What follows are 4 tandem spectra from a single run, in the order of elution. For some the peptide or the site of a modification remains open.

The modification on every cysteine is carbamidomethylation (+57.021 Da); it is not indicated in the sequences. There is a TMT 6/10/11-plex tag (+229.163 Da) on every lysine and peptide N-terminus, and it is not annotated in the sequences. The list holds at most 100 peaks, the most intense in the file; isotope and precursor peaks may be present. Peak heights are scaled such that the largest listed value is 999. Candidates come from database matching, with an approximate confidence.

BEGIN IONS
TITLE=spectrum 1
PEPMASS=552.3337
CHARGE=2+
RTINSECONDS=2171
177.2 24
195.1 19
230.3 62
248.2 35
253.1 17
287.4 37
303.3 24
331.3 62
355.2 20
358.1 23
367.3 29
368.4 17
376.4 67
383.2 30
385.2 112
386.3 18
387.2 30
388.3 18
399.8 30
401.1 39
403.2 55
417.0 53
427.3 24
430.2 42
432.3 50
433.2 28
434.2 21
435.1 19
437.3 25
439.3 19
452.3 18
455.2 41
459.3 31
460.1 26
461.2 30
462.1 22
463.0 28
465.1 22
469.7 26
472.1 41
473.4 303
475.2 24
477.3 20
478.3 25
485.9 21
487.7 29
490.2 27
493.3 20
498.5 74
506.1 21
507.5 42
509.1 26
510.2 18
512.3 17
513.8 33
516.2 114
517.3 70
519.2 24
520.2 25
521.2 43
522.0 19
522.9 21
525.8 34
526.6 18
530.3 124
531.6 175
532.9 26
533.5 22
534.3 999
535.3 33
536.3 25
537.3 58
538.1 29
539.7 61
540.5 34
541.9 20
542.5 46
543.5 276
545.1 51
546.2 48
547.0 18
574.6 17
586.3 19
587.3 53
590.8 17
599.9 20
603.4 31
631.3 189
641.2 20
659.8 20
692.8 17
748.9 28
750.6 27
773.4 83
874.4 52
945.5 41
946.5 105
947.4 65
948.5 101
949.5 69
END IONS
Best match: unassigned

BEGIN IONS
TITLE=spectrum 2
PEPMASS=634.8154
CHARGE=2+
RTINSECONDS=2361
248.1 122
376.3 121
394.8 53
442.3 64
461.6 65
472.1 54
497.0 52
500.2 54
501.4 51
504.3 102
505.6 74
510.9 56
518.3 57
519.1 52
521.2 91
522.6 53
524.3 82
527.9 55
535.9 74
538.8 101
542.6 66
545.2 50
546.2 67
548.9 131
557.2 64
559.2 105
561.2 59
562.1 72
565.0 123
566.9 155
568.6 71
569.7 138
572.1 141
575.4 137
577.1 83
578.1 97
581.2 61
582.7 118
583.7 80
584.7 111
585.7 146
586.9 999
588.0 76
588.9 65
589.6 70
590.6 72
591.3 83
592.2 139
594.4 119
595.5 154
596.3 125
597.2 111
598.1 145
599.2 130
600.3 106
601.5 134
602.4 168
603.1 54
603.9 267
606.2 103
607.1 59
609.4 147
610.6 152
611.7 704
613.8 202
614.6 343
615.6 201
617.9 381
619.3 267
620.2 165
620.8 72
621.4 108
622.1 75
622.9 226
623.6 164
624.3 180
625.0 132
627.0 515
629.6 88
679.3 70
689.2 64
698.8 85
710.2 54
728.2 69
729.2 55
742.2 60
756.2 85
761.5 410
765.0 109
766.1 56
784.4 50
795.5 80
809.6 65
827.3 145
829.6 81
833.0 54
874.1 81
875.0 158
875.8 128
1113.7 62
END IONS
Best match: unknown

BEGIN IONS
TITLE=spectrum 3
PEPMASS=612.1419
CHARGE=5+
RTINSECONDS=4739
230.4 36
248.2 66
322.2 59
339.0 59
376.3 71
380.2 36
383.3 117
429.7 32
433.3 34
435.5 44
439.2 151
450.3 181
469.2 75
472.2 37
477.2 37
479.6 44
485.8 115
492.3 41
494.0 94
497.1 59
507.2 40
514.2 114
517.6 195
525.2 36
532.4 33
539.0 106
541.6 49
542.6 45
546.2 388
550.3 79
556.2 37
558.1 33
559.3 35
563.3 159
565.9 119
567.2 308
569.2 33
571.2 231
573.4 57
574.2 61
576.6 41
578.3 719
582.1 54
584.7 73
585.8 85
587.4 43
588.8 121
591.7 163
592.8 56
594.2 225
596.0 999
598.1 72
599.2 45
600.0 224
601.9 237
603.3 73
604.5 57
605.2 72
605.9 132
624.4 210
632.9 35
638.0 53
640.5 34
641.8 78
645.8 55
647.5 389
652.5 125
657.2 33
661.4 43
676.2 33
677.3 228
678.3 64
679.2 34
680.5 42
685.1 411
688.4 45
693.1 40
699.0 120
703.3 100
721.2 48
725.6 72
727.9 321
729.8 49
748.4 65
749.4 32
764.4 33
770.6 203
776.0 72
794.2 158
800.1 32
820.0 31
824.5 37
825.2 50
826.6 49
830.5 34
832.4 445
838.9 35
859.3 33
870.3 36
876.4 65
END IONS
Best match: unknown

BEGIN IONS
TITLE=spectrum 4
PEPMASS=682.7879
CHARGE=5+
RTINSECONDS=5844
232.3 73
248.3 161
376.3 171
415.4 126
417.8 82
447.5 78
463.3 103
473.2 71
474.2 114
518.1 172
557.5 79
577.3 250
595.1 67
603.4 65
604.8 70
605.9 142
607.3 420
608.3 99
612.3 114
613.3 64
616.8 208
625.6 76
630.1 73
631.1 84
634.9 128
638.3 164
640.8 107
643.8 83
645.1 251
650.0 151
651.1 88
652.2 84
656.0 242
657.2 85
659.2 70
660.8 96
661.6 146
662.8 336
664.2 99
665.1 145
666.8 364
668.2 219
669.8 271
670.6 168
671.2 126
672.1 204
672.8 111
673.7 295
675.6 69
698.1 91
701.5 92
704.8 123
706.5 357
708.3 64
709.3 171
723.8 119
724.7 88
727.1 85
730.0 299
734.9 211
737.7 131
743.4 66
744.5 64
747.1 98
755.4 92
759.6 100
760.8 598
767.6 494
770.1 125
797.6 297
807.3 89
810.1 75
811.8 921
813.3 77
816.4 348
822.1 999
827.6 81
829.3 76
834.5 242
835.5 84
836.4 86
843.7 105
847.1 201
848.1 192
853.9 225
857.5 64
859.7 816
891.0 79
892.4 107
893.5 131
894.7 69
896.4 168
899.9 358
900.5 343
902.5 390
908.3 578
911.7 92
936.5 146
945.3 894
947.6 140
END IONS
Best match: no confident match

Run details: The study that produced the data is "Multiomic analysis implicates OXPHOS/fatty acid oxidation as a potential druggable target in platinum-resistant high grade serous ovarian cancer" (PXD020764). The material is from Homo sapiens. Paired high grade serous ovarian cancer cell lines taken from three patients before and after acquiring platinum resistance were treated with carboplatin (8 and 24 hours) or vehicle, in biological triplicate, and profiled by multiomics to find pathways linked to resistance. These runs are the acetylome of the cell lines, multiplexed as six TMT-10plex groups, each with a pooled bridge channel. Cell lysates digested, acetyl-lysine peptides enriched with an antibody, TMT-10plex labelled with a pooled bridge channel, analysed by LC-MS/MS on an Orbitrap Fusion. Experimental condition: material: cells; health: high grade serous ovarian cancer; extract: acetyl-lysine peptide enrichment (acetylome); multiplexed conditions: cell line pairs (platinum-sensitive and resistant), carboplatin 8 h, 24 h or vehicle, plus bridge channel. enzyme=trypsin. Which instrument and fragmentation? Orbitrap Fusion and CID. Fragment m/z values are accurate only to about 0.5.